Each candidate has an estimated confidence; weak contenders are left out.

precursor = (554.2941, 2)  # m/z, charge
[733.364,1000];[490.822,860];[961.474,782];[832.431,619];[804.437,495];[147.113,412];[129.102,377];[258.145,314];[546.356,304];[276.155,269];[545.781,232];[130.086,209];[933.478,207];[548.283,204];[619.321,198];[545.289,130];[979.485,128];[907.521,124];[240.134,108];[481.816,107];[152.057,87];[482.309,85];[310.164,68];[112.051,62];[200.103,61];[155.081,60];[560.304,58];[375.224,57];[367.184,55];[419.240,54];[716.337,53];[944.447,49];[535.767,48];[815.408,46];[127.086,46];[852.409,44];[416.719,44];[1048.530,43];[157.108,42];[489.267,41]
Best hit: RVYEANVEK
Confidence: 0.99
Theoretical neutral mass: 1106.5720 Da | Precursor error: +1.5 ppm | Bond coverage: 7 of 8 | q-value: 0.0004 | Source protein: Arf-GAP with coiled-coil, ANK repeat and PH domain-containing protein 2 (ACAP2, Q15057) | Organism: Homo sapiens
Assigned peaks:
| m/z | ion |
|---|---|
| 129.102 | y1-H2O |
| 130.086 | y1-NH3 |
| 147.113 | y1 |
| 258.145 | y2-H2O |
| 276.155 | y2 |
| 310.164 | b5²⁺ |
| 367.184 | b6²⁺ |
| 375.224 | y3 |
| 416.719 | b7²⁺ |
| 419.240 | b3 |
| 489.267 | y4 |
| 545.289 | parent-H2O²⁺ |
| 545.781 | parent-NH3²⁺ |
| 548.283 | b4 |
| 560.304 | y5 |
| 619.321 | b5 |
| 716.337 | b6-NH3 |
| 733.364 | b6 |
| 804.437 | a7 |
| 815.408 | b7-NH3 |
| 832.431 | b7 |
| 852.409 | y7 |
| 933.478 | a8 |
| 944.447 | b8-NH3 |
| 961.474 | b8 |

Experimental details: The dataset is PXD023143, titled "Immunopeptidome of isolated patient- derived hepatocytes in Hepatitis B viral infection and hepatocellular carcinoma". Source species: Homo sapiens. The sample: extract: HLA-I bound peptides (immunoprecipitation). Keep in mind that nobody digested this sample with a protease before measuring it. Instrument = Orbitrap Fusion Lumos; fragmentation = HCD.